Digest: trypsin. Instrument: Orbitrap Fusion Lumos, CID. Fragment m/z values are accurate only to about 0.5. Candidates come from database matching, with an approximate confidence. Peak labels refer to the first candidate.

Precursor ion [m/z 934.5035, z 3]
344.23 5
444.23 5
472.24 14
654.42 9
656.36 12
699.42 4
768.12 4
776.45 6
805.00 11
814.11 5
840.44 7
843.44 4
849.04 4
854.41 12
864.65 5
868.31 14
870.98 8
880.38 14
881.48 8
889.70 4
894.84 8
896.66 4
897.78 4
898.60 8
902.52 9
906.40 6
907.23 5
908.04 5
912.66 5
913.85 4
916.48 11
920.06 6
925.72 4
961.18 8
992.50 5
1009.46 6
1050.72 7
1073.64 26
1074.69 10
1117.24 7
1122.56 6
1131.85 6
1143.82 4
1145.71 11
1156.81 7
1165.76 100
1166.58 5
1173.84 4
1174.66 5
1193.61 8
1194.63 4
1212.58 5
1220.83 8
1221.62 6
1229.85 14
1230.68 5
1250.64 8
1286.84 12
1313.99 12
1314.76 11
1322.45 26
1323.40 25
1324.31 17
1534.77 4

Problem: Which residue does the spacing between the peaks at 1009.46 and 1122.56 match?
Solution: The spacing of 113.10 matches leucine or isoleucine (L/I), whose residue mass is 113.08.

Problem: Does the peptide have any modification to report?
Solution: Yes. Modification entry: a TMT 6/10/11-plex tag on the N-terminus.

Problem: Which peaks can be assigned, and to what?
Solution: 654.42 (y6), 699.42 (y14²⁺), 776.45 (y16²⁺ +PG), 805.00 (y17²⁺ +G), 840.44 (y18²⁺ +A), 1073.64 (y23²⁺), 1117.24 (y24²⁺ +S), 1165.76 (y25²⁺ +P), 344.23 (b1 +[+229.1629]-N), 472.24 (b2 +Q), 656.36 (b4 +PS), 1009.46 (b8), 1122.56 (b9 +L), 1193.61 (b10 +A), 1250.64 (b11 +G), 1173.84 (b23²⁺), 1313.99 (b26²⁺ +IPA), 1534.77 (y16-NH3), 444.23 (a2), 916.48 (b18-H2O²⁺ or y20-H2O²⁺), 961.18 (y21²⁺ or b19²⁺), 1194.63 (b10+i)

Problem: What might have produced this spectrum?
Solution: [+229.1629]-NQPSPQAGLAGPGPAGYGAARPTIPAR
Confidence in the match: 99%

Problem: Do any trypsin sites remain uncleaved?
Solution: Missed sites: 0.